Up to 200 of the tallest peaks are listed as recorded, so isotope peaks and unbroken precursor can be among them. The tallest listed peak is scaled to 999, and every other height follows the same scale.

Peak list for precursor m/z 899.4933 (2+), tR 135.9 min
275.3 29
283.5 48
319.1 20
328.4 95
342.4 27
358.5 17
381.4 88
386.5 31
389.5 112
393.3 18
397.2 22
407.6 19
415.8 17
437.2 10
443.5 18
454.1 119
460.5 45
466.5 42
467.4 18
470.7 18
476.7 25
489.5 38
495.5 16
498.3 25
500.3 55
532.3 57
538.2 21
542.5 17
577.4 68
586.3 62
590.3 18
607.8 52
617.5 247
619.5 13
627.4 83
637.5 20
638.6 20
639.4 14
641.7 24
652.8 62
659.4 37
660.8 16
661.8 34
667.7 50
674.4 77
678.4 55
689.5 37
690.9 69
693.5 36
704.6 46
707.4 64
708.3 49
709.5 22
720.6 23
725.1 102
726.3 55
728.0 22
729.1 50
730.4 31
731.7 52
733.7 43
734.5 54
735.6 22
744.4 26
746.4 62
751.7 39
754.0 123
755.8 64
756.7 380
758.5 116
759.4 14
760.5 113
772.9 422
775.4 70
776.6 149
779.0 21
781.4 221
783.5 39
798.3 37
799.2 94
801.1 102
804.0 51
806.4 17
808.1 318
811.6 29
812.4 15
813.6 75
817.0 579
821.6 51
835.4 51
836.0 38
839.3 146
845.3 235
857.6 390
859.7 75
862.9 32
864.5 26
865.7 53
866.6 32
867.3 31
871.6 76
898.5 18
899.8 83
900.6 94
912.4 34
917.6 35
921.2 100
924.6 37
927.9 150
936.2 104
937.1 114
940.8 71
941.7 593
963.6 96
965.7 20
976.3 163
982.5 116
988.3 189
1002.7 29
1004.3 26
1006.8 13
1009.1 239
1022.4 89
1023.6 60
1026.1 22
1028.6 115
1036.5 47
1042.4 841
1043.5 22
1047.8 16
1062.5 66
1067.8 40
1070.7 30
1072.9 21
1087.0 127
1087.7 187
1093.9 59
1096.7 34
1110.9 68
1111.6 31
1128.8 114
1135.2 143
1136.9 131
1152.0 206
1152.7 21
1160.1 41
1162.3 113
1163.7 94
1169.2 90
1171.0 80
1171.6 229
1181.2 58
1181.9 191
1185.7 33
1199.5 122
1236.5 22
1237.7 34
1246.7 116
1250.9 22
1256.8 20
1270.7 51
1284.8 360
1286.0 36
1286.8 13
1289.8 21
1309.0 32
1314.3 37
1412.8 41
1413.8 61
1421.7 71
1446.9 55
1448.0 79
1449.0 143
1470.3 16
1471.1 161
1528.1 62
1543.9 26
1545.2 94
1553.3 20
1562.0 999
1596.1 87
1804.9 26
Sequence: DVIWLETPLNPLGIAF - 99%
Chemical formula: C87H132N18O23
Calculated monoisotopic mass: 1796.9713 Da
Precursor error: +0.4 ppm
Bond coverage: 9 of 15
Protein's organism: Schizosaccharomyces pombe
Peaks accounted for: b14 at 1562.0, y10 at 1042.4, y9 at 941.7, b7 at 857.6, b6 at 756.7, y12 at 1284.8, y6 at 617.5, y11 at 1171.6, b10 at 1181.9, y13 at 1471.1, b13 at 1449.0, y4-H2O at 389.5, b3 at 328.4, b10-H2O at 1163.7, b5 at 627.4, y7 at 731.7, b9 at 1067.8, y9-NH3 at 924.6, y12 13C at 1286.0, b14-H2O at 1543.9, y10 13C at 1043.5

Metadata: The sample is from Schizosaccharomyces pombe OY26. Conditions of this sample: strain: oy26; material: whole cell lysate; extract: in-gel digest with AspN. Protein digestion was performed with Asp-N. Fragmentation by CID; spectra measured on LTQ Orbitrap Elite. Expect fragment mass errors of up to 0.5 m/z.